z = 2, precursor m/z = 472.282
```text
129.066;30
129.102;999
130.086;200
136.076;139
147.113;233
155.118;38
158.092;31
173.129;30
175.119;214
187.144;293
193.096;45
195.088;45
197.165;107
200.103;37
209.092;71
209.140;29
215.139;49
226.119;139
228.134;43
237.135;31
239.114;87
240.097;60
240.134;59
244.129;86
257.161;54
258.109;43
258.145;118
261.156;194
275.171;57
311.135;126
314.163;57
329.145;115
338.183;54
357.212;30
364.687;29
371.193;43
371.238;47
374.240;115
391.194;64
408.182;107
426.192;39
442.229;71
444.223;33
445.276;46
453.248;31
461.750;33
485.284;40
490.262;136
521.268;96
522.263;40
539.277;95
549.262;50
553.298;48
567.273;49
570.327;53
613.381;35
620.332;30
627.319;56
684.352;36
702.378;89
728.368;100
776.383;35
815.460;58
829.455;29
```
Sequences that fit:
- KIEQAINK - near certain
Elemental formula: C41H74N12O13
Theoretical neutral mass: 942.5498 Da
Bonds covered: 6 of 7
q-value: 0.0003
Protein match: Anaerobic ribonucleoside-triphosphate reductase (nrdD, Q73N25)
Protein positions: 46-53
Organism: Treponema denticola
Stretches of unproven order: E3-Q4
Labelled peaks: y1-H2O (129.102) | y1-NH3 (130.086) | y1 (147.113) | y2-NH3 (244.129) | y2 (261.156) | int EQA-H2O (311.135) | int EQA (329.145) | y3-NH3 (357.212) | int IEQ (371.193) | y3 (374.240) | int IEQA (442.229) | y4 (445.276) | b5-NH3 (553.298) | b5 (570.327) | y6 (702.378) | y7 (815.460)

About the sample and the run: The sample was taken from Treponema denticola ATCC 35405. The sample: strain: ATCC 35405. Protein digestion was performed with trypsin. MS instrument: Q Exactive | fragmentation: HCD.